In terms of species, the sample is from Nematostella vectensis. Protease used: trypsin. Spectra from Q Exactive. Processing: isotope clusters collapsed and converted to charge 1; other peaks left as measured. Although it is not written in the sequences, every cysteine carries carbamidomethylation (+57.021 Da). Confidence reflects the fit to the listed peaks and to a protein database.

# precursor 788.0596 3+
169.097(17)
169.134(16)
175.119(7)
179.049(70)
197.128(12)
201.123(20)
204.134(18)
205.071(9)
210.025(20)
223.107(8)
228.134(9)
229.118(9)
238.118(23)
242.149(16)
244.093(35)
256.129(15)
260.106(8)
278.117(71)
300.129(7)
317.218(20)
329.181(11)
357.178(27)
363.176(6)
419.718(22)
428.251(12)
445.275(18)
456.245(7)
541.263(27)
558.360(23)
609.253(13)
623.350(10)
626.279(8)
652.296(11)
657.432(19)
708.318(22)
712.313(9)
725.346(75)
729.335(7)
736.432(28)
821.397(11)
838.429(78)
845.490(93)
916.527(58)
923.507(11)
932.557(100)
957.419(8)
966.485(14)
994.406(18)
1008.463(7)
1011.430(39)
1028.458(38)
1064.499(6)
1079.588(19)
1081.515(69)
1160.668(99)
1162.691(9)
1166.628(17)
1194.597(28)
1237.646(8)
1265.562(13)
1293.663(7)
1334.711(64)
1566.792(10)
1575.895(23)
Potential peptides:
1. GAMNNQLNNAPASYAGMVLQLGK | 99%
PTMs: none | Molecular formula: C100H164N30O32S2 | Intensity explained: 33% | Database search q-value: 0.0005 | Order not fixed by the main ion series: G1-M3, N4-L7, P11-A12, G16-M17, G22-K23
Peak labels:
  845.490 y8
  1334.711 y13
  916.527 y9
  1011.430 b10-17
  1028.458 b10
  558.360 y5
  238.118 int(PAS-18)
  317.218 y3
  657.432 y6
  1079.588 y10
  204.134 y2
  445.275 y4
  1166.628 y11
  256.129 int(PAS)
  1265.562 b13-18
  428.251 y4-17
  712.313 b7-17
  957.419 b9
  260.106 b3
  729.335 b7
  300.129 int(NNA)